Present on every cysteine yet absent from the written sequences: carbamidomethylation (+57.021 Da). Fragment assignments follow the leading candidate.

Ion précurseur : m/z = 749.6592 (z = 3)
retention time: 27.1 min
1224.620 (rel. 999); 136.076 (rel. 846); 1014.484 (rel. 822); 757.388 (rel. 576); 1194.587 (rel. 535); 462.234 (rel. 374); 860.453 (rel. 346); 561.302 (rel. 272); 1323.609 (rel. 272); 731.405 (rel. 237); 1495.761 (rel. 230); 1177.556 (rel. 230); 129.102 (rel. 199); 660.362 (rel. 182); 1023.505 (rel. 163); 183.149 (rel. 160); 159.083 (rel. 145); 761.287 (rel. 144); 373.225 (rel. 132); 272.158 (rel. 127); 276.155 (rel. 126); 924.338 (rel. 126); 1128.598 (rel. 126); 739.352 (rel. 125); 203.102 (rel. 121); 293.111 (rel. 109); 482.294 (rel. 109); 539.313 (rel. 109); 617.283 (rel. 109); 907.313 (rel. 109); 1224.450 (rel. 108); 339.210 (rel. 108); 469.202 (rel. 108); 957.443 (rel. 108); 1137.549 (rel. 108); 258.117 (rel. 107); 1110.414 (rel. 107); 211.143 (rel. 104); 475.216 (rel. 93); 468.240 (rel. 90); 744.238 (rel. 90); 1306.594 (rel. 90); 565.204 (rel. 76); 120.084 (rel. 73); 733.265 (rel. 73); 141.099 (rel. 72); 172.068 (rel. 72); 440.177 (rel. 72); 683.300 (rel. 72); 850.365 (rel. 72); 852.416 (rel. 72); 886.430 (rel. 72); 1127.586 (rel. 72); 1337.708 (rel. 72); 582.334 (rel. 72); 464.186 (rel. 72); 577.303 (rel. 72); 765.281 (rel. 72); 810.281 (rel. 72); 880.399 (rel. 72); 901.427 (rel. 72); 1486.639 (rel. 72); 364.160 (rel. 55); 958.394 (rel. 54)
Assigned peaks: 276.155 y2, 462.234 y3, 561.302 y4, 660.362 y5, 731.405 y6, 860.453 y7, 1023.505 y8, 1137.549 y9, 1194.587 y10, 1323.609 y11, 761.287 b6, 924.338 b7, 1110.414 b9, 1224.450 b10, 129.102 y1-H2O, 1177.556 y10-NH3, 1306.594 y11-NH3, 907.313 b7-NH3, 136.076 imm Y
Match: CKDENNYEGNYEAVVWEK
Chance of being right: 0.99
Modifications: only the fixed ones
Elemental formula: C97H139N25O35S
Monoisotopic mass: 2245.9586 Da
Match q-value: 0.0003
Order not fixed by the main ion series: C1-N6, E17-K18

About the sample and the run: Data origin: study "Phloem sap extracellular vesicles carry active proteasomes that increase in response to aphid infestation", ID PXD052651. Organism(s): Cucumis melo var. momordica. Experimental condition: material: phloem sap extracellular vesicles. Proteolytic enzyme: trypsin. The mass spectrometer was TripleTOF 5600.